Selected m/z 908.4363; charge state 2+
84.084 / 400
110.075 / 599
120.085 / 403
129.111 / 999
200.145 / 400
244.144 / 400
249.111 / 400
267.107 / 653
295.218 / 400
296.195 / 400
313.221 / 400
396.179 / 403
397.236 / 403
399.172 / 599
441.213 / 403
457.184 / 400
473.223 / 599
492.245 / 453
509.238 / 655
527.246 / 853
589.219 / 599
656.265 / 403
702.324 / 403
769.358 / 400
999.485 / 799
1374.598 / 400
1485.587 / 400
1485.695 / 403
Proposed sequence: AKLENFNTEIEHENK
How sure: probable
Elemental formula: C78H122N22O28 | Theoretical neutral mass: 1814.8799 Da | Intensity explained: 46% | Bond coverage: 7 of 14 | Taxon: Helicobacter pylori | Stretches of unproven order: A1-K2, N5-N7, T8-E9, H12-K15
Interpreted peaks:
527.25,y4
999.49,y8
509.24,y4-18
473.22,int TEIE
441.21,y7-17^2+
656.27,y5
1485.70,y12-18
200.15,b2
295.22,b3-18
296.20,b3-17
313.22,b3
769.36,y6
1374.60,y11

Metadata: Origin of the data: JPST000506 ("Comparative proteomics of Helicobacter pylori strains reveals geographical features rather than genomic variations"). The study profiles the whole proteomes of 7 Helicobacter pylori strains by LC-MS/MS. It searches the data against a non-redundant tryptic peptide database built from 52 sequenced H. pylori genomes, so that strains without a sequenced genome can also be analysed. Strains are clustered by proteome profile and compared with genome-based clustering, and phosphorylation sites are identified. Recorded for this sample: organism: Helicobacter pylori. Proteolytic enzyme: trypsin.